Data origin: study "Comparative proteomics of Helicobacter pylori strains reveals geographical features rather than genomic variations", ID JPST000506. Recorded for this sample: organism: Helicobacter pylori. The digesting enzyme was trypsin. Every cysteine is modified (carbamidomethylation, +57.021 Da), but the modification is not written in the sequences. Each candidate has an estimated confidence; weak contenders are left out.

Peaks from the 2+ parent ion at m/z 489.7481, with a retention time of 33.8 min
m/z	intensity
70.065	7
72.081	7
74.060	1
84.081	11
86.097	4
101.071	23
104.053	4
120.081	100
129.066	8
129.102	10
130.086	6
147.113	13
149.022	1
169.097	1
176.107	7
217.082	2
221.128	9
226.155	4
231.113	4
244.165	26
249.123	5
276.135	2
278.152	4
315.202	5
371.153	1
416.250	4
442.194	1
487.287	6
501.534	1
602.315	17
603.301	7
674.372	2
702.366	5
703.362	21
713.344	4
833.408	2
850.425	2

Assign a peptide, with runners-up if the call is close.
* GAFTDATAPK, probability 99%

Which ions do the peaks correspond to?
{"Imm-F": 120.081, "y2": 244.165, "a2": 101.071, "y7": 703.362, "y6": 602.315, "y1": 147.113, "Imm-K-NH3": 84.081, "y1-H2O": 129.102, "int. FT-CO": 221.128, "b2": 129.066, "Imm-P": 70.065, "y1-NH3": 130.086, "y5": 487.287, "int. FT": 249.123, "y3": 315.202, "y2-H2O": 226.155, "int. FT-H2O": 231.113, "y4": 416.250, "y8": 850.425, "b3": 276.135, "int. TD": 217.082, "y8-NH3": 833.408, "int. AP": 169.097, "Imm-T": 74.060}

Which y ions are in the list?
y1, y2, y3, y4, y5, y6, y7 and y8.

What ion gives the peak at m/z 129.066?
What appears at m/z 129.066 is b2, namely the first 2 residues (GA), charge 1+.

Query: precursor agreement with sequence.
By calculation the m/z is 489.7482, which means an error of -0.2 ppm.

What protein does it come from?
Transcriptional regulatory protein FlgR (flgR, O25408, Helicobacter pylori), residues 211 to 220.